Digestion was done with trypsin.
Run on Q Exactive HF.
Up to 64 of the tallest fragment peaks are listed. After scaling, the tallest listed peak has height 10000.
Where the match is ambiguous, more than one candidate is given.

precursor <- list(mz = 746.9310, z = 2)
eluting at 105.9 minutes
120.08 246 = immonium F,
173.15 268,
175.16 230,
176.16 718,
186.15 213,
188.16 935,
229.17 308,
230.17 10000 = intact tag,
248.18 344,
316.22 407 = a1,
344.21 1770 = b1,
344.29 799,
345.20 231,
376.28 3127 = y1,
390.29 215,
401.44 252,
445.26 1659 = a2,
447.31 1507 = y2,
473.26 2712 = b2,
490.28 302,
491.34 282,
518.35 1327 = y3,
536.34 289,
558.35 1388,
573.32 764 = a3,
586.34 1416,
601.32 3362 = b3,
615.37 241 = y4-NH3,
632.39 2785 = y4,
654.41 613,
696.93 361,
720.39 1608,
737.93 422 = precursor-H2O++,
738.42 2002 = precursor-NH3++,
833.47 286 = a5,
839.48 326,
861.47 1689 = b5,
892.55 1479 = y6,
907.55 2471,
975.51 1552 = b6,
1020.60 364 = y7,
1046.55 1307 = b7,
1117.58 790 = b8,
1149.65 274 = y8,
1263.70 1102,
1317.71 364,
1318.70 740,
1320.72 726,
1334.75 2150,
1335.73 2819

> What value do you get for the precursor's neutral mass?
From (m/z − 1.00728) × 2 we get 1491.847 Da.

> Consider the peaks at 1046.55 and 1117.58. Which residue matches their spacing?
Gap of 71.03 observed, consistent with residue mass 71.04 for alanine (A).

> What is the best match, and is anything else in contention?
[+229.1629]-NEQFINAAK[+229.1629]
Confidence: very high
Also possible: none found

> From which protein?
Trypsin (P00761, Sus scrofa), residues 69 to 77.

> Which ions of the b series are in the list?
b1, b2, b3, b5, b6, b7 and b8.

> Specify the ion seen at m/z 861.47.
Identity of m/z 861.47: b5 - the first 5 residues (NEQFI), charge 1+.